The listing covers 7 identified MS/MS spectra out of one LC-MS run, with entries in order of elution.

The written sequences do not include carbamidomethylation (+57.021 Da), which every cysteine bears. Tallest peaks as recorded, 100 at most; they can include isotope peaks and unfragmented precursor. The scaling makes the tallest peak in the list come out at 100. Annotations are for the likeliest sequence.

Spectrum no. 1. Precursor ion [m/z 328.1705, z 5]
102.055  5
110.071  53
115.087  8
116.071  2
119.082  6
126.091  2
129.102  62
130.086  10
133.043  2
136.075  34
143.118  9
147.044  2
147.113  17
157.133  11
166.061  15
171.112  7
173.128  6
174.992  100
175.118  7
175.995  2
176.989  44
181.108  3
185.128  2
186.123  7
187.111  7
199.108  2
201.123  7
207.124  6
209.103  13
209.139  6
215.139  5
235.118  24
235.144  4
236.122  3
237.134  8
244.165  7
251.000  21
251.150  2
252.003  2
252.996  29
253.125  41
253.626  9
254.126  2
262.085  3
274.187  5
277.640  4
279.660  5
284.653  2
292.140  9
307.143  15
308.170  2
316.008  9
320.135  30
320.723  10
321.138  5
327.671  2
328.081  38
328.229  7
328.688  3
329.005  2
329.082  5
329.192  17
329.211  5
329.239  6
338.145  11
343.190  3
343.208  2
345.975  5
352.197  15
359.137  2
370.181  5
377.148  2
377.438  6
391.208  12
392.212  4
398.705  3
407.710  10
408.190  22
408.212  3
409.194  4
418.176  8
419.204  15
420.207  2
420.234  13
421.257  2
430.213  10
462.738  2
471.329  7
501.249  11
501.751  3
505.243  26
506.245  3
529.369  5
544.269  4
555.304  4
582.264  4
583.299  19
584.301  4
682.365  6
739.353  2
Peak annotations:
* 129.102 = y(1)-18
* 110.071 = imm. H
* 253.125 = y(4)^2
* 136.075 = imm. Y
* 320.135 = internal-EAH-18
* 505.243 = y(4)
* 408.190 = y(3)
* 147.113 = y(1)
* 307.143 = y(2)
* 420.234 = internal-GKPH
* 338.145 = internal-EAH
* 130.086 = y(1)-17
* 253.626 = y(4)^2 isotope
* 370.181 = y(6)^2
* 321.138 = internal-EAH-18 isotope
* 215.139 = a(2)
* 102.055 = imm. E
* 544.269 = y(9)^2
* 409.194 = y(3) isotope
* 506.245 = y(4) isotope
* 462.738 = y(8)^2
* 739.353 = y(6)
* 254.126 = y(4)^2 2nd isotope
* 359.137 = internal-PTC
* 133.043 = imm. C(cam)
* 308.170 = internal-AHV
Top hit: IEAHVYGKPHPTCK - 0.99
Monoisotopic mass: 1635.8191 Da; Share of listed intensity explained: 37%; Species: Homo sapiens; Order not shown by the fragments: I1-V5, G7-K8, P9-H10

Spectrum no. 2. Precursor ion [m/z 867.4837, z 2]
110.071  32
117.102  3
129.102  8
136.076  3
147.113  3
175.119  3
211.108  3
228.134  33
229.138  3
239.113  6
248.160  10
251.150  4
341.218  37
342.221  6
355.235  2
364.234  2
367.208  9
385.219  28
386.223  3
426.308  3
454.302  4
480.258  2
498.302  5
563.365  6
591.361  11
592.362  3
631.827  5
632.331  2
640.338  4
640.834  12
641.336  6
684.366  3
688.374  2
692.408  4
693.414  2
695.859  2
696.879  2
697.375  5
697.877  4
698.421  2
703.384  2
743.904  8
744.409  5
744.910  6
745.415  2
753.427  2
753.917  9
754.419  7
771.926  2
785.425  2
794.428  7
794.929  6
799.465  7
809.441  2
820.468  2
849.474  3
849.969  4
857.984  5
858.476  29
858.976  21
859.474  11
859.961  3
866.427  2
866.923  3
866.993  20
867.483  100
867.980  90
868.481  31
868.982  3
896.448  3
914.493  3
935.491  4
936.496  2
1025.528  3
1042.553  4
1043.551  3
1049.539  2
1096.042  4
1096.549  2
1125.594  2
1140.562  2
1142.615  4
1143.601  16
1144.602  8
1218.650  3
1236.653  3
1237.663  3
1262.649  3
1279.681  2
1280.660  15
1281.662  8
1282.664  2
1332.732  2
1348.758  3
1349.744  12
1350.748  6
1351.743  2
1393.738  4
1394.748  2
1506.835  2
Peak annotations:
* 867.483 = precursor^2
* 867.980 = precursor^2 isotope
* 341.218 = b(3)
* 228.134 = b(2)
* 110.071 = imm. H
* 868.481 = precursor^2 2nd isotope
* 858.476 = precursor-18^2
* 385.219 = y(3)
* 858.976 = precursor-18^2 isotope
* 1143.601 = y(10)
* 1280.660 = y(11)
* 640.834 = y(11)^2
* 1349.744 = b(12)
* 859.474 = precursor-18^2 2nd isotope
* 591.361 = b(5)
* 248.160 = y(2)
* 367.208 = y(3)-18
* 753.917 = y(13)^2
* 129.102 = y(1)-18
* 1281.662 = y(11) isotope
* 743.904 = b(13)^2
* 1144.602 = y(10) isotope
* 794.428 = b(14)^2
* 754.419 = y(13)^2 isotope
* 799.465 = y(7)
* 794.929 = b(14)^2 isotope
* 563.365 = a(5)
* 239.113 = internal-HT
* 342.221 = b(3) isotope
* 744.910 = b(13)^2 2nd isotope
* 641.336 = y(11)^2 isotope
* 1350.748 = b(12) isotope
* 498.302 = y(4)
* 744.409 = b(13)^2 isotope
* 697.375 = y(12)^2
* 631.827 = y(11)-18^2
* 935.491 = b(8)
* 251.150 = internal-LH
* 697.877 = y(12)^2 isotope
* 454.302 = b(4)
* 692.408 = b(6)
* 1042.553 = y(9)
* 1393.738 = y(12)
* 386.223 = y(3) isotope
* 1043.551 = y(9) isotope
* 914.493 = y(8)
* 229.138 = b(2) isotope
* 1236.653 = b(11)
* 1218.650 = b(11)-18
* 1262.649 = y(11)-18
* 868.982 = precursor^2 3rd isotope
* 1025.528 = y(9)-17
* 592.362 = b(5) isotope
* 1237.663 = b(11) isotope
* 147.113 = y(1)
* 211.108 = b(2)-17
* 426.308 = a(4)
* 364.234 = internal-LLH
* 785.425 = b(14)-18^2
* 820.468 = b(7)
* 632.331 = y(11)-18^2 isotope
* 693.414 = b(6) isotope
* 1125.594 = y(10)-18
* 1282.664 = y(11) 2nd isotope
* 745.415 = b(13)^2 3rd isotope
* 480.258 = internal-LHTQ
* 936.496 = b(8) isotope
* 1351.743 = b(12) 2nd isotope
* 1506.835 = y(13)
* 688.374 = y(12)-18^2
* 698.421 = y(6)
* 355.235 = internal-QLL
* 1394.748 = y(12) isotope
Top hit: VQLLHTQN[+0.9840]TSLIHTK - 0.98
Monoisotopic mass: 1732.9472 Da; Share of listed intensity explained: 89%; Species: Homo sapiens; Order not shown by the fragments: V1-Q2, S10-L11

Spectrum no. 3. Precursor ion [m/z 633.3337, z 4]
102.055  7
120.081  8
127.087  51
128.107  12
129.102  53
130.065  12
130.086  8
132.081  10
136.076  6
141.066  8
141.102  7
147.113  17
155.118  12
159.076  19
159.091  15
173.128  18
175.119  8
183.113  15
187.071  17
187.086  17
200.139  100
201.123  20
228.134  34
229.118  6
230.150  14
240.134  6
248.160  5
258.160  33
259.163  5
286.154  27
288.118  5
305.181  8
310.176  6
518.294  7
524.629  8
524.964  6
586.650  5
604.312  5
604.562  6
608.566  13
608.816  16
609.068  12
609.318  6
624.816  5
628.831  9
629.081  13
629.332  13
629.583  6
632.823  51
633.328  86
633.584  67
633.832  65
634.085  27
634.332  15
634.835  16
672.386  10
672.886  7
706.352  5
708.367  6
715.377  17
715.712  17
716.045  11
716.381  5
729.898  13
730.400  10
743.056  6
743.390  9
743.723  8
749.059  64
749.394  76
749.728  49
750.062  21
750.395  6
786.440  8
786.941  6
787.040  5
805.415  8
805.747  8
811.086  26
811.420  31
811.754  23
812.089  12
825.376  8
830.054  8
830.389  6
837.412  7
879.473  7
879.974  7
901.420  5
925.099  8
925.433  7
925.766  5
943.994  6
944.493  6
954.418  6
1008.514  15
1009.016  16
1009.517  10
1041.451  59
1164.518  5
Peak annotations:
* 749.394 = y(20)^3 isotope
* 749.059 = y(20)^3
* 129.102 = y(1)-18
* 749.728 = y(20)^3 2nd isotope
* 258.160 = a(2)
* 811.420 = y(21)^3 isotope
* 286.154 = b(2)
* 811.086 = y(21)^3
* 811.754 = y(21)^3 2nd isotope
* 750.062 = y(20)^3 3rd isotope
* 715.377 = y(19)^3
* 715.712 = y(19)^3 isotope
* 147.113 = y(1)
* 1009.016 = y(18)^2 isotope
* 608.816 = y(21)^4 isotope
* 159.091 = imm. W
* 1008.514 = y(18)^2
* 230.150 = y(2)-18
* 629.332 = precursor-17^4 isotope
* 608.566 = y(21)^4
* 729.898 = y(13)^2
* 629.081 = precursor-17^4
* 609.068 = y(21)^4 2nd isotope
* 812.089 = y(21)^3 3rd isotope
* 716.045 = y(19)^3 2nd isotope
* 672.386 = y(12)^2
* 730.400 = y(13)^2 isotope
* 1009.517 = y(18)^2 2nd isotope
* 628.831 = precursor-18^4
* 524.629 = y(14)^3
* 130.086 = y(1)-17
* 305.181 = y(3)
* 786.440 = y(14)^2
* 102.055 = imm. E
* 879.473 = y(16)^2
* 879.974 = y(16)^2 isotope
* 518.294 = y(5)
* 672.886 = y(12)^2 isotope
* 629.583 = precursor-17^4 2nd isotope
* 609.318 = y(21)^4 3rd isotope
* 943.994 = y(17)^2
* 944.493 = y(17)^2 isotope
* 786.941 = y(14)^2 isotope
* 524.964 = y(14)^3 isotope
* 586.650 = y(16)^3
* 248.160 = y(2)
* 716.381 = y(19)^3 3rd isotope
* 259.163 = a(2) isotope
Top hit: VWTKEEGELDKDRVVIDNVGTK - 0.99
Monoisotopic mass: 2529.3075 Da; Share of listed intensity explained: 46%; Species: Homo sapiens; Order not shown by the fragments: G7-E8, K11-D17, N18-V19

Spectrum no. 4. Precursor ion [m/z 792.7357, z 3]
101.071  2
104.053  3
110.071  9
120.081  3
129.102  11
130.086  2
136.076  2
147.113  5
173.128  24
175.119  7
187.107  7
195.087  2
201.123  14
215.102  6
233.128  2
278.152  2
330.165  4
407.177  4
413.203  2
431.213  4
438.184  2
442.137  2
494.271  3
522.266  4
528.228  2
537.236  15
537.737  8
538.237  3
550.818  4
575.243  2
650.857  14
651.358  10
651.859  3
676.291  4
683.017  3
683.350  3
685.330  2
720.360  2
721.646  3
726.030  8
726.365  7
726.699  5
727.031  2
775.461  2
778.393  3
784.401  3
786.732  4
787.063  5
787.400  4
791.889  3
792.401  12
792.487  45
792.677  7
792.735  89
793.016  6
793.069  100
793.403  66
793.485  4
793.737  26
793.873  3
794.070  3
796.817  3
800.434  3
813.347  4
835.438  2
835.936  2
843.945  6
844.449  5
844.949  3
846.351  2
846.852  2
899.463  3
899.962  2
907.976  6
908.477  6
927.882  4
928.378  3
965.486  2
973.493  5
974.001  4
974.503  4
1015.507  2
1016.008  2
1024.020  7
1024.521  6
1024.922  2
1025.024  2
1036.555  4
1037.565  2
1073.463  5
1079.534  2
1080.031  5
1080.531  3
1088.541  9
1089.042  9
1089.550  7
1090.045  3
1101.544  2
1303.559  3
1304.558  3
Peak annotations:
* 793.069 = precursor^3 isotope
* 792.735 = precursor^3
* 793.403 = precursor^3 2nd isotope
* 793.737 = precursor^3 3rd isotope
* 173.128 = a(2)
* 650.857 = y(11)^2
* 201.123 = b(2)
* 651.358 = y(11)^2 isotope
* 1088.541 = y(19)^2
* 1089.042 = y(19)^2 isotope
* 726.030 = y(19)^3
* 1024.020 = y(18)^2
* 726.365 = y(19)^3 isotope
* 175.119 = y(1)
* 1089.550 = y(19)^2 2nd isotope
* 1024.521 = y(18)^2 isotope
* 907.976 = y(16)^2
* 908.477 = y(16)^2 isotope
* 843.945 = y(15)^2
* 844.449 = y(15)^2 isotope
* 1080.031 = y(19)-17^2
* 973.493 = y(17)^2
* 787.063 = precursor-18^3 isotope
* 726.699 = y(19)^3 2nd isotope
* 550.818 = y(9)^2
* 330.165 = b(3)
* 786.732 = precursor-18^3
* 787.400 = precursor-18^3 2nd isotope
* 431.213 = b(4)
* 974.001 = y(17)^2 isotope
* 974.503 = y(17)^2 2nd isotope
* 1080.531 = y(19)-17^2 isotope
* 683.017 = y(18)^3
* 800.434 = y(14)^2
* 844.949 = y(15)^2 2nd isotope
* 899.463 = y(16)-17^2
* 683.350 = y(18)^3 isotope
* 651.859 = y(11)^2 2nd isotope
* 1090.045 = y(19)^2 3rd isotope
* 104.053 = imm. M
* 1025.024 = y(18)^2 2nd isotope
* 899.962 = y(16)-17^2 isotope
* 835.936 = y(15)-17^2 isotope
* 1015.507 = y(18)-17^2
* 1079.534 = y(19)-18^2
* 1016.008 = y(18)-17^2 isotope
* 835.438 = y(15)-17^2
* 413.203 = b(4)-18
* 727.031 = y(19)^3 3rd isotope
* 101.071 = imm. Q
* 1101.544 = b(20)^2
Top hit: TVETMQSALDAEVRSRNEAIR - 0.99
Monoisotopic mass: 2375.1863 Da; Share of listed intensity explained: 69%; Species: Homo sapiens; Order not shown by the fragments: T1-V2, A8-D10, A11-E12, V13-I20

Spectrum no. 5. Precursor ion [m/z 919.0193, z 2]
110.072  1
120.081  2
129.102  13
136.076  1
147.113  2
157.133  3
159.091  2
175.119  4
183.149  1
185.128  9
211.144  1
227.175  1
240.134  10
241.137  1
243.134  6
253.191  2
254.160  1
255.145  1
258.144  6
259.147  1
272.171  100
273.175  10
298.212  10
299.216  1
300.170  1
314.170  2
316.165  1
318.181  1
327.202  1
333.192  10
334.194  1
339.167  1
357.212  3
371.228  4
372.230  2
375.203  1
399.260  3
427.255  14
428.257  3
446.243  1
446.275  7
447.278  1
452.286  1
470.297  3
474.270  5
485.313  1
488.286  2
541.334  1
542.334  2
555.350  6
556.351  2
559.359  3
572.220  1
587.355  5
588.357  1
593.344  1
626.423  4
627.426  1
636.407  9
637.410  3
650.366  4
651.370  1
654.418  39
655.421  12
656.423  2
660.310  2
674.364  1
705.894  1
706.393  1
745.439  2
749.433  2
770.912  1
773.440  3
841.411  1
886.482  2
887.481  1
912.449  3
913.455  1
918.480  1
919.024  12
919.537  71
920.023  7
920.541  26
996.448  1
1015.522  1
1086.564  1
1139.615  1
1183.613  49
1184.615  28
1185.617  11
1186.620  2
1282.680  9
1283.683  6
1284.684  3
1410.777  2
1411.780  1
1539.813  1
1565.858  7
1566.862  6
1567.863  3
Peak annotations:
* 272.171 = y(2)
* 1183.613 = y(10)
* 654.418 = b(6)
* 1184.615 = y(10) isotope
* 427.255 = b(4)
* 655.421 = b(6) isotope
* 1185.617 = y(10) 2nd isotope
* 298.212 = b(3)
* 240.134 = internal-EK-18
* 273.175 = y(2) isotope
* 1282.680 = y(11)
* 185.128 = b(2)
* 636.407 = b(6)-18
* 1565.858 = b(14)
* 555.350 = b(5)
* 243.134 = internal-LE
* 1283.683 = y(11) isotope
* 1566.862 = b(14) isotope
* 258.144 = internal-EK
* 371.228 = internal-LEK
* 175.119 = y(1)
* 626.423 = a(6)
* 399.260 = a(4)
* 357.212 = internal-EKV
* 428.257 = b(4) isotope
* 470.297 = internal-LEKV
* 1567.863 = b(14) 2nd isotope
* 157.133 = a(2)
* 1284.684 = y(11) 2nd isotope
* 637.410 = b(6)-18 isotope
* 1186.620 = y(10) 3rd isotope
* 556.351 = b(5) isotope
* 656.423 = b(6) 2nd isotope
* 1410.777 = y(12)
* 886.482 = y(7)
* 660.310 = y(5)
* 372.230 = internal-LEK isotope
* 314.170 = internal-AEL
* 627.426 = a(6) isotope
* 254.160 = y(2)-18
* 255.145 = y(2)-17
* 1411.780 = y(12) isotope
* 227.175 = internal-LL
* 241.137 = internal-EK-18 isotope
* 1086.564 = y(9)
* 299.216 = b(3) isotope
* 705.894 = y(12)^2
* 706.393 = y(12)^2 isotope
* 887.481 = y(7) isotope
* 1539.813 = y(13)
* 259.147 = internal-EK isotope
* 1015.522 = y(8)
Top hit: ALLEKVPAELICLDPR - 0.99
Monoisotopic mass: 1836.0179 Da; Share of listed intensity explained: 66%; Species: Homo sapiens; Order not shown by the fragments: A1-L2, C12-D14

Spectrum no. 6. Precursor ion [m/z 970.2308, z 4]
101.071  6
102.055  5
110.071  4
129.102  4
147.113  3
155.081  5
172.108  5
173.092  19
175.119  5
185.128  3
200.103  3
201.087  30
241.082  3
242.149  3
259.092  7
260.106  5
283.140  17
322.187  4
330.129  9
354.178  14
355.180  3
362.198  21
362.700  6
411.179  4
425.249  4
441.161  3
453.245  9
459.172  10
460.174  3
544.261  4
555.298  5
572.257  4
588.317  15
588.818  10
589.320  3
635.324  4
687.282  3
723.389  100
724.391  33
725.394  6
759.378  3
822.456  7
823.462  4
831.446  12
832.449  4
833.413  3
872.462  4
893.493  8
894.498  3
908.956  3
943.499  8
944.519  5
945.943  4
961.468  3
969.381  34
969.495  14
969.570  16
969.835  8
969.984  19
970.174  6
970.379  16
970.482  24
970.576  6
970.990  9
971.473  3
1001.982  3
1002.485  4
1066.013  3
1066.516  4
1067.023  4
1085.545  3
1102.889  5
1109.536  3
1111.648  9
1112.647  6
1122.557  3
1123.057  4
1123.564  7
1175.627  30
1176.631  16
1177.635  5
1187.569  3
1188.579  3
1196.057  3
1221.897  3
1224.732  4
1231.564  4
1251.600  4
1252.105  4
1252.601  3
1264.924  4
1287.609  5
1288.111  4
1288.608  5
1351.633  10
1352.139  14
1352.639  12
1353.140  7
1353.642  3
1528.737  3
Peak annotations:
* 723.389 = y(7)
* 724.391 = y(7) isotope
* 1175.627 = y(12)
* 201.087 = b(2)
* 362.198 = y(7)^2
* 173.092 = a(2)
* 969.984 = precursor^4
* 283.140 = internal-QPG
* 1176.631 = y(12) isotope
* 588.317 = y(12)^2
* 354.178 = internal-PGQA
* 1352.139 = b(23)^2 isotope
* 1352.639 = b(23)^2 2nd isotope
* 459.172 = b(4)
* 588.818 = y(12)^2 isotope
* 1351.633 = b(23)^2
* 453.245 = internal-PGQAV
* 330.129 = b(3)
* 893.493 = y(9)
* 822.456 = y(8)
* 259.092 = internal-EE
* 1353.140 = b(23)^2 3rd isotope
* 725.394 = y(7) 2nd isotope
* 362.700 = y(7)^2 isotope
* 101.071 = imm. Q
* 1177.635 = y(12) 2nd isotope
* 102.055 = imm. E
* 155.081 = internal-PG
* 172.108 = internal-QA-28
* 555.298 = y(5)
* 1288.608 = b(22)^2 2nd isotope
* 175.119 = y(1)
* 1287.609 = b(22)^2
* 572.257 = b(5)
* 823.462 = y(8) isotope
* 1288.111 = b(22)^2 isotope
* 544.261 = a(5)
* 110.071 = imm. H
* 687.282 = b(6)
* 241.082 = internal-EE-18
* 185.128 = internal-AL
* 894.498 = y(9) isotope
* 441.161 = b(4)-18
* 200.103 = internal-QA
* 242.149 = internal-LQ
* 589.320 = y(12)^2 2nd isotope
* 460.174 = b(4) isotope
* 355.180 = internal-PGQA isotope
Top hit: AEEELDAEVLEVFHPTHEWQALQPGQAVPAGSHVR as its M+1 isotope - 0.90
Monoisotopic mass: 3875.8867 Da; Share of listed intensity explained: 63%; Species: Homo sapiens; Order not shown by the fragments: A1-E2, A7-L22, P24-Q26, P29-A30, G31-V34

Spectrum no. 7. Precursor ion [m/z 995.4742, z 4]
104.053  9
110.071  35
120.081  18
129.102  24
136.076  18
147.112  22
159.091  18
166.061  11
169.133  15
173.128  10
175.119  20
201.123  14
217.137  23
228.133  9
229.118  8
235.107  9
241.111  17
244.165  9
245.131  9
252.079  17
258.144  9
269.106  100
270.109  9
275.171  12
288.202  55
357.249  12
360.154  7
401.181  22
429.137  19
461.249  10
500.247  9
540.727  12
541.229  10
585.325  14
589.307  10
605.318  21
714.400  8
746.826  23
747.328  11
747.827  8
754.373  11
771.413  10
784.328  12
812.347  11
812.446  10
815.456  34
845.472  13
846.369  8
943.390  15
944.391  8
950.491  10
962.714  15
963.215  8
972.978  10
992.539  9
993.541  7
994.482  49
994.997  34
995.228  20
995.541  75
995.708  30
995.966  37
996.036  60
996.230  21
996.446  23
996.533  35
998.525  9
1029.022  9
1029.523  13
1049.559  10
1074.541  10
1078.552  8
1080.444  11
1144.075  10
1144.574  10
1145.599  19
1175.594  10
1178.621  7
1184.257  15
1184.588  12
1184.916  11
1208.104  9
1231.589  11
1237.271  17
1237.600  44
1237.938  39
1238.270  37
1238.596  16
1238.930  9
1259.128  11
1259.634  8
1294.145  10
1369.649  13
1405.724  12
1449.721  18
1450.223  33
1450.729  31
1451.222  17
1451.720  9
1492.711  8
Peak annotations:
* 269.106 = b(2)
* 288.202 = y(2)
* 1237.600 = y(32)^3 isotope
* 1237.938 = y(32)^3 2nd isotope
* 1238.270 = y(32)^3 3rd isotope
* 110.071 = imm. H
* 1450.223 = y(25)^2 isotope
* 1450.729 = y(25)^2 2nd isotope
* 175.119 = y(1)
* 995.228 = precursor^4
* 429.137 = b(3)
* 1449.721 = y(25)^2
* 159.091 = imm. W
* 241.111 = a(2)
* 1237.271 = y(32)^3
* 1451.222 = y(25)^2 3rd isotope
* 943.390 = b(8)
* 1029.523 = y(17)^2 isotope
* 540.727 = b(9)^2
* 1080.444 = b(9)
* 1294.145 = y(22)^2
* 541.229 = b(9)^2 isotope
* 771.413 = y(12)^2
* 589.307 = y(4)
* 1144.075 = y(19)^2
* 1074.541 = y(27)^3
* 1144.574 = y(19)^2 isotope
* 270.109 = b(2) isotope
* 104.053 = imm. M
* 258.144 = internal-SGL
* 1029.022 = y(17)^2
* 500.247 = internal-DDRL
* 1208.104 = y(20)^2
* 1078.552 = y(18)^2
* 846.369 = b(15)^2
* 944.391 = b(8) isotope
Top hit: MHCSGLAWHPDVATQMVLASEDDRLPVIQMWDLR as its M+1 isotope - 0.90
Monoisotopic mass: 3976.8845 Da; Share of listed intensity explained: 40%; Species: Homo sapiens; Order not shown by the fragments: M1-H2, S4-A7, P10-V12, A13-T14, L18-D22, D23-M30, W31-D32

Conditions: Origin (species): Homo sapiens. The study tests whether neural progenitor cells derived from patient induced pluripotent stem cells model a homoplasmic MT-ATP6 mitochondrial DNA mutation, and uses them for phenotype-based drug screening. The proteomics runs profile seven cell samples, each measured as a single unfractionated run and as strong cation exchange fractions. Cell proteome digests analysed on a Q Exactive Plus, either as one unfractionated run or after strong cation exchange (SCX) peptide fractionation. Sample details: method: strong cation exchange fractionation; extract: strong cation exchange peptide fraction; fraction: SCX fraction X. Digestion protease: trypsin. The fragments were produced by HCD.